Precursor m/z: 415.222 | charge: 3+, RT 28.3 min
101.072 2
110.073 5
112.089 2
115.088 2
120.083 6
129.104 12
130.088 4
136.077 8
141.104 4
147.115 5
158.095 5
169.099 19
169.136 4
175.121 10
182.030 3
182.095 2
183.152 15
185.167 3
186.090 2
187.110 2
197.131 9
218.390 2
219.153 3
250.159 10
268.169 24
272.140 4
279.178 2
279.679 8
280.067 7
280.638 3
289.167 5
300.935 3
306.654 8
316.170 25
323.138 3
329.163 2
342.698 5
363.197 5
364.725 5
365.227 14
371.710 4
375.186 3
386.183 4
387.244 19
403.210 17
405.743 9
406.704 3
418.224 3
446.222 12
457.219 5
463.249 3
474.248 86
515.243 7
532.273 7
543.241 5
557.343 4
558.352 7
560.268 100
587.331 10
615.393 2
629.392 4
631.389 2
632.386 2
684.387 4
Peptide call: RMSANPIANGGR
Confidence in the match: 99%
PTMs: none | Calculated monoisotopic mass: 1242.6251 Da | Backbone bonds with an ion: 8 of 11 | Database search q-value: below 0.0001 | Observed mass: 1242.644 Da | Order not shown by the fragments: R1-S3
Peak identities: 112.089 = imm. R-NH3, 158.095 = y1-NH3, 175.121 = y1, 186.090 = internal AN, 272.140 = y3-NH3, 280.638 = b5++, 289.167 = y3, 329.163 = b6++, 342.698 = y7++, 375.186 = b3, 386.183 = y4-NH3, 403.210 = y4, 446.222 = b4, 457.219 = y5-NH3, 474.248 = y5, 532.273 = a5, 543.241 = b5-NH3, 560.268 = b5, 587.331 = y6, 684.387 = y7

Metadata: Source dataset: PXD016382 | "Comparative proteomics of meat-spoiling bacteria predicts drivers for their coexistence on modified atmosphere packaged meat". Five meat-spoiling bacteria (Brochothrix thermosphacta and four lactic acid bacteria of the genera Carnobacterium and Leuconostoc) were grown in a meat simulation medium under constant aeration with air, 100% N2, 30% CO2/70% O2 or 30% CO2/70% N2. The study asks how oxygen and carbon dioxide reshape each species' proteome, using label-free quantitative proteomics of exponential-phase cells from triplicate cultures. The sample: material: bacterial cells; medium: meat simulation medium; time: exponential growth phase. The proteins were cleaved with trypsin. Run on Q Exactive HF-X, fragmented with HCD.